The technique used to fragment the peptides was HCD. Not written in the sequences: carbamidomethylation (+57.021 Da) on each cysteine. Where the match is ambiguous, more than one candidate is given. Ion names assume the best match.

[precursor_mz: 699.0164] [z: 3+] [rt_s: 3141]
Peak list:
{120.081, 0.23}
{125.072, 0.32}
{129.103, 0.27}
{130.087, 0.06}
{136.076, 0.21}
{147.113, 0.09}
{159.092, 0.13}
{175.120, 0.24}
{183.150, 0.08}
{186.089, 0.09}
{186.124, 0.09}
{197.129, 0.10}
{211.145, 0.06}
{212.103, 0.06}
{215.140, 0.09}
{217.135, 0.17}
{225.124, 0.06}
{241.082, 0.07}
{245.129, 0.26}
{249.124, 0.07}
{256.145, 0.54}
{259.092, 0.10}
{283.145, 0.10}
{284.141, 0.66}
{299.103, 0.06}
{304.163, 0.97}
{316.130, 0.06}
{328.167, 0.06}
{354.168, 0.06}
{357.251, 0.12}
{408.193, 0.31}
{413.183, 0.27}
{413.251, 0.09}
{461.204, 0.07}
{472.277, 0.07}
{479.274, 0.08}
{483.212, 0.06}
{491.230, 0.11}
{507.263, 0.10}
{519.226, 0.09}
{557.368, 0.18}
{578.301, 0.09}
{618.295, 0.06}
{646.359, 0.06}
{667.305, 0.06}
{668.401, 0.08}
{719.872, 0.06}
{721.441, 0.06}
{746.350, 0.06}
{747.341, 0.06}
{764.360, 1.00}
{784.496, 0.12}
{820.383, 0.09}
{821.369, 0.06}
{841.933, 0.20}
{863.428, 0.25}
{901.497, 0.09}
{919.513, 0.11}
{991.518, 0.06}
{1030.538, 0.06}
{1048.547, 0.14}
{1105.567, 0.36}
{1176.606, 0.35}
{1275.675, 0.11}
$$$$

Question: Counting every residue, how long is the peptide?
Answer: 18 residues in total.

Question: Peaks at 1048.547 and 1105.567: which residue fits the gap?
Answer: Gap: 57.020 | Match: glycine (G) | Residue mass: 57.021

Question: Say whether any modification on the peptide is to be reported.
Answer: No reportable modification.

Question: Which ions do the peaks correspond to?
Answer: 175.120 is y1 +R; 304.163 is y2 +E; 667.305 is y5 +TFD; 764.360 is y6 +P; 863.428 is y7 +V; 991.518 is y8 +K; 1048.547 is y9 +G; 1105.567 is y10 +G; 1176.606 is y11 +A; 1275.675 is y12 +V; 719.872 is y13^2 +Y; 841.933 is y15^2 +PF; 284.141 is b2 +PW; 413.183 is b3 +E; 746.350 is y6-18; 747.341 is y6-17; 1030.538 is y9-18; 256.145 is a2; 186.089 is int. AGG; 186.124 is int. GK; 197.129 is int. VP; 217.135 is int. PF-28; 245.129 is int. PF; 249.124 is int. TF; 316.130 is int. WE; 408.193 is int. PFY; 461.204 is int. PTFD; 507.263 is int. PFYV; 578.301 is int. PFYVA; 120.081 is Imm-F; 136.076 is Imm-Y; 159.092 is Imm-W

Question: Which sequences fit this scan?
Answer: PWEPFYVAGGKVPTFDER [almost certain]

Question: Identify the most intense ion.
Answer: m/z 764.360 corresponds to y6, i.e. the last 6 residues (PTFDER), charge 1+.